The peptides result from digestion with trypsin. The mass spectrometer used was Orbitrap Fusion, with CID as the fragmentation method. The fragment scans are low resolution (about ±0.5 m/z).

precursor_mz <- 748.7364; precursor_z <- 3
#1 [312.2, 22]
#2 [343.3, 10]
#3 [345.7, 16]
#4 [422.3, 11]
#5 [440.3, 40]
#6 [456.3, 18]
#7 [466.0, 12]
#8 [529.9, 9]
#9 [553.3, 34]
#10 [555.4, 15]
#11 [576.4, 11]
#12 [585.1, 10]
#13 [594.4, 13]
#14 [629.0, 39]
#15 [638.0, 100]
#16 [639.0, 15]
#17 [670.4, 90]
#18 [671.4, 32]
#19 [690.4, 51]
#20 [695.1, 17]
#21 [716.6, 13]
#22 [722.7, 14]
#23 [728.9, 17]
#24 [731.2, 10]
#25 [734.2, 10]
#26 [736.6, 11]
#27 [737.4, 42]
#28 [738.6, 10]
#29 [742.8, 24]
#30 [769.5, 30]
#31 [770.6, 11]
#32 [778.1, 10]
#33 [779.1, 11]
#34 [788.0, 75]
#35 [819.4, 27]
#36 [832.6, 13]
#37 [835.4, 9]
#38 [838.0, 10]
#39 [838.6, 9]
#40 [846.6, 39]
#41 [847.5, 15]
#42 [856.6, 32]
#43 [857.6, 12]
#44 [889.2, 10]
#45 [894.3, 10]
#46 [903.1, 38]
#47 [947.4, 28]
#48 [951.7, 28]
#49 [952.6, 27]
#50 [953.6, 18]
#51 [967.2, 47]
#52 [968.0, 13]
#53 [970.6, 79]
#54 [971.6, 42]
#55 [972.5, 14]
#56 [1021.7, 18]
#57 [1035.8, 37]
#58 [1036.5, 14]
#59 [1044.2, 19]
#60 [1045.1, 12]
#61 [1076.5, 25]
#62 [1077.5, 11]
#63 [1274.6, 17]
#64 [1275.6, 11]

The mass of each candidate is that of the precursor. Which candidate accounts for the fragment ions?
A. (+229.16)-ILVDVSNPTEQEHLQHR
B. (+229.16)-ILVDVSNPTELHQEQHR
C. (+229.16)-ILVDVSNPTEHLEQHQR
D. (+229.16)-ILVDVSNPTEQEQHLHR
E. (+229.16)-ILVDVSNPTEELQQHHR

A: (+229.16)-ILVDVSNPTEQEHLQHR.

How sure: 0.99
Fragment matches: y2 = 312.2 | b1 = 343.3 | y5^2 = 345.7 | y3 = 440.3 | b2 = 456.3 | y4 = 553.3 | b3 = 555.4 | b9^2 = 585.1 | y10^2 = 638.0 | b4 = 670.4 | b4 isotope = 671.4 | y5 = 690.4 | y11^2 = 695.1 | precursor-18^3 = 742.8 | b5 = 769.5 | b5 isotope = 770.6 | b12^2 = 778.1 | y13^2 = 788.0 | y6 = 819.4 | b13^2 = 846.6 | b6 = 856.6 | b6 isotope = 857.6 | b14^2 = 903.1 | y7 = 947.4 | y16^2 = 951.7 | b15^2 = 967.2 | b7 = 970.6 | b7 isotope = 971.6 | b16^2 = 1035.8 | y8 = 1076.5 | y8 isotope = 1077.5 | y10 = 1274.6 | y10 isotope = 1275.6